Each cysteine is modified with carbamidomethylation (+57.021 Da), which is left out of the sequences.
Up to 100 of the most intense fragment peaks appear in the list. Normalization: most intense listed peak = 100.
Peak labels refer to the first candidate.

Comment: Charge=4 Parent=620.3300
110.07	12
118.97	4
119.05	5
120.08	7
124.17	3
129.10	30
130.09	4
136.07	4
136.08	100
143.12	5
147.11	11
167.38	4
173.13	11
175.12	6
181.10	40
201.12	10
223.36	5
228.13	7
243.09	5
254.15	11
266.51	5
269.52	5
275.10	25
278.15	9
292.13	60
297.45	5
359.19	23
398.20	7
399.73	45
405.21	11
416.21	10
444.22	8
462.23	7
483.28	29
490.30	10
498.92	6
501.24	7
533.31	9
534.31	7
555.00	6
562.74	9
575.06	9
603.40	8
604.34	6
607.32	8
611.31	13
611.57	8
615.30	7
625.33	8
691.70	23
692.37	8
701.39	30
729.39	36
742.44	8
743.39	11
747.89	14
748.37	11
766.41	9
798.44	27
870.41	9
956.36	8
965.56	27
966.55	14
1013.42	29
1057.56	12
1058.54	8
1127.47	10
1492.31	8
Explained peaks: {"147.11": "y1", "278.15": "y2", "490.30": "y4", "603.40": "y5", "965.56": "y8", "483.28": "y8++", "691.70": "y18+++", "729.39": "y19+++", "292.13": "b2", "405.21": "b3", "129.10": "y1-H2O", "130.09": "y1-NH3", "275.10": "b2-NH3", "748.37": "b13-NH3++", "110.07": "imm(H)", "136.08": "imm(Y)"}
ID: YQLSIHKNPNTSEPQHLLVMK isolated at M+1 [medium, 65%]; YQLSIHKNPN[+0.9840]TSEPQHLLVMK [very low, 25%]
Deamidation and a 13C precursor both add about 1 Da.
Protein match: Sodium/potassium-transporting ATPase subunit alpha-1 (ATP1A1, P05023) | Measured neutral mass: 2477.291 Da (M+1 peak)

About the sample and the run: Sample organism: Homo sapiens. Digestion was done with trypsin. For these spectra the fragmentation method was HCD.